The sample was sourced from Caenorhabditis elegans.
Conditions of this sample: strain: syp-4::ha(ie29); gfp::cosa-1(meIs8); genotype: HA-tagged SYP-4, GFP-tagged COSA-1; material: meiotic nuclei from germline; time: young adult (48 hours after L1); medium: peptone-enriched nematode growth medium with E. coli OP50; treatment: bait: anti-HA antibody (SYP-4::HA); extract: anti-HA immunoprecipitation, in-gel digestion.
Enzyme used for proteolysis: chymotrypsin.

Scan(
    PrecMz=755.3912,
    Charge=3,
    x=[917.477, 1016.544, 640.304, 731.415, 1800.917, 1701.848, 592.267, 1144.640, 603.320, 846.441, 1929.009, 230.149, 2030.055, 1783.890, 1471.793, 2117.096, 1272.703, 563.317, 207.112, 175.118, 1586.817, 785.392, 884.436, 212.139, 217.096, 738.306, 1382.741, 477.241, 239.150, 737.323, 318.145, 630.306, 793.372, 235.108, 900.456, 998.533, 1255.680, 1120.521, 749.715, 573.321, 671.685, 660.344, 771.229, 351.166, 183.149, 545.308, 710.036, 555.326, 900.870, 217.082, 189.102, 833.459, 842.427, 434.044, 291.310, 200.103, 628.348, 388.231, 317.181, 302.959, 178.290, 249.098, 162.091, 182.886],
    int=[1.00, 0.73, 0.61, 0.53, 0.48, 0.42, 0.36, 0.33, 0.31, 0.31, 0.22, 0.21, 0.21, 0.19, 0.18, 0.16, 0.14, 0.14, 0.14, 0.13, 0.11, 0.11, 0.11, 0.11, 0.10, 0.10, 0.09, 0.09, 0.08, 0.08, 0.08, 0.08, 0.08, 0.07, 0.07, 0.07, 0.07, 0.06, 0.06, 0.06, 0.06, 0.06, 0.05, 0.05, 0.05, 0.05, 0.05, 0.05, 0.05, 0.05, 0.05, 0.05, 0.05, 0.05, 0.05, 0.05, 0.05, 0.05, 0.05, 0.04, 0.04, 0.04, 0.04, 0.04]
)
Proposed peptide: FSTKVDDAQQKVADKSQNVR (confident, 99%)
PTMs: none
Chemical formula: C95H158N30O34
Monoisotopic mass: 2263.1557 Da
Precursor error: -1.7 ppm
Intensity explained: 73%
Cleavages seen: 16 of 19
Source protein: 26S proteasome regulatory subunit 8 (rpt-6, Q9XTT9)
Observed mass: 2263.152 Da
Order not shown by the fragments: A8-Q9, S16-Q17, N18-V19
Fragment ions: y1 (175.12), y3 (388.23), y5 (603.32), y6 (731.42), y7 (846.44), y8 (917.48), y9 (1016.54), y10 (1144.64), y11 (1272.70), y13 (1471.79), y14 (1586.82), y15 (1701.85), y16 (1800.92), y17 (1929.01), y18 (2030.06), y19 (2117.10), b2 (235.11), b5 (563.32), b7 (793.37), b10 (1120.52), y8-NH3 (900.46), y9-H2O (998.53), y11-NH3 (1255.68), y12-H2O (1382.74), y15-H2O^2 (842.43), y16-NH3 (1783.89), b2-H2O (217.10), b3-H2O (318.15), b5-H2O (545.31), a2 (207.11), parent-NH3^3 (749.72), internal AQ (200.10), internal TK-H2O (212.14), internal TK (230.15), internal STK (317.18)